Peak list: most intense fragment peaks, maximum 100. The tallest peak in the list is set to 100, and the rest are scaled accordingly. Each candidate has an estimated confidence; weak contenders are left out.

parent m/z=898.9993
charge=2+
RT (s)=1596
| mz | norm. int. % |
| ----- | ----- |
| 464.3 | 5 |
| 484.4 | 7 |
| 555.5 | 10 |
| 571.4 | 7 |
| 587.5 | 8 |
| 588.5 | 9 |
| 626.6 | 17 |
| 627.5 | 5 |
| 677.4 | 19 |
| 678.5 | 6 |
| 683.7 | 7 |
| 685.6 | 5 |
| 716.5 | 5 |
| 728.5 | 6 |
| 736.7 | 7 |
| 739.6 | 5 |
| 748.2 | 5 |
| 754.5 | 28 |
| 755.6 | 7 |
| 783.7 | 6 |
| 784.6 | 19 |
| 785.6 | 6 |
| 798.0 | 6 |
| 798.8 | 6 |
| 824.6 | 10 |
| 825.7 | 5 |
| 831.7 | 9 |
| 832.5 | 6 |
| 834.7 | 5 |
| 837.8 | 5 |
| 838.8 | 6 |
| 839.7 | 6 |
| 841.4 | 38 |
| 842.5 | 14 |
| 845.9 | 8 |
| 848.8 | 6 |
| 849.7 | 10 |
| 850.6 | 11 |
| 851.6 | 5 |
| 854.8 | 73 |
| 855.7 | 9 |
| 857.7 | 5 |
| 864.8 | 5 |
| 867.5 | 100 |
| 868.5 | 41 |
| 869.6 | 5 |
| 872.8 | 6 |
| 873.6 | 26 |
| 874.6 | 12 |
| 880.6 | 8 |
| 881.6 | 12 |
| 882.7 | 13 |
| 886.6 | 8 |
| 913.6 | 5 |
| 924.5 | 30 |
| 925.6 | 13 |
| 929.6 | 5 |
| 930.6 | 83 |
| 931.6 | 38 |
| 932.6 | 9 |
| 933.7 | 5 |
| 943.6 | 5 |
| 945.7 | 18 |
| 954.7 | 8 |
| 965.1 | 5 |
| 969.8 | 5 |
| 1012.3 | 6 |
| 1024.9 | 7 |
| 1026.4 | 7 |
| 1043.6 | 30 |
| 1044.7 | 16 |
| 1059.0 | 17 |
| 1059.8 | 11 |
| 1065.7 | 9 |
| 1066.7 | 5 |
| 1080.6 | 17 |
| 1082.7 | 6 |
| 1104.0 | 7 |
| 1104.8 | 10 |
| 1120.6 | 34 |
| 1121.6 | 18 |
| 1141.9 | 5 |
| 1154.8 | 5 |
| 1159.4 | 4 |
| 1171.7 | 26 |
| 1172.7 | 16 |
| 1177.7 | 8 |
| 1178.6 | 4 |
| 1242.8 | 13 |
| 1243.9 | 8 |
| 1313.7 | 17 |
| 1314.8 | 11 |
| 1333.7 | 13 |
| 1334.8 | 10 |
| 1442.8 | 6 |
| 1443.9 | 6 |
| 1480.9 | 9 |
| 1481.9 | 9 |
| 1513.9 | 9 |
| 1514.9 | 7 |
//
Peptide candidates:
1. GLIAEAAQLGPVGGVFNLA: 0.99
Mods: none
Monoisotopic mass: 1795.9832 Da
Precursor mass error: +0.5 ppm
Source protein: Fatty acid synthase (FASN, P49327)
Position in protein: 1954-1972
Species: Homo sapiens
Neutral mass: 1795.984 Da
Specificity: one end was not made by the enzyme
Residues whose order the peaks leave open: G1-I3, P11-V12, G14-V15, N17-A19
Fragment annotation: 464.3 y4, 677.4 y7, 873.6 y9, 930.6 y10, 1043.6 y11, 1171.7 y12, 1242.8 y13, 1313.7 y14, 1442.8 y15, 1513.9 y16, 484.4 b5, 555.5 b6, 754.5 b8, 867.5 b9, 924.5 b10, 1120.6 b12, 1177.7 b13, 1333.7 b15, 1480.9 b16, 913.6 y10-17, 850.6 b9-17, 678.5 y7 isotope, 755.6 b8 isotope, 851.6 b9-17 isotope, 868.5 b9 isotope, 874.6 y9 isotope, 925.6 b10 isotope, 931.6 y10 isotope, 1044.7 y11 isotope, 1121.6 b12 isotope, 1172.7 y12 isotope, 1178.6 b13 isotope, 1243.9 y13 isotope, 1314.8 y14 isotope, 1334.8 b15 isotope, 1443.9 y15 isotope, 1481.9 b16 isotope, 1514.9 y16 isotope

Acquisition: The sample is from Homo sapiens. Sample details: strain: HEK293T; material: cells, streptavidin pull-down of biotinylated proteins; genotype: BioID-CTNNB1 fusion, transient; treatment: biotin; dose: 50 µM biotin; time: 18 h biotin labelling; medium: DMEM with 10% fetal bovine serum. Proteins were proteolysed with trypsin. Fragmentation was carried out by CID, with LTQ Orbitrap Velos as the instrument. Fragments were measured at unit resolution, so match them within 0.5 m/z.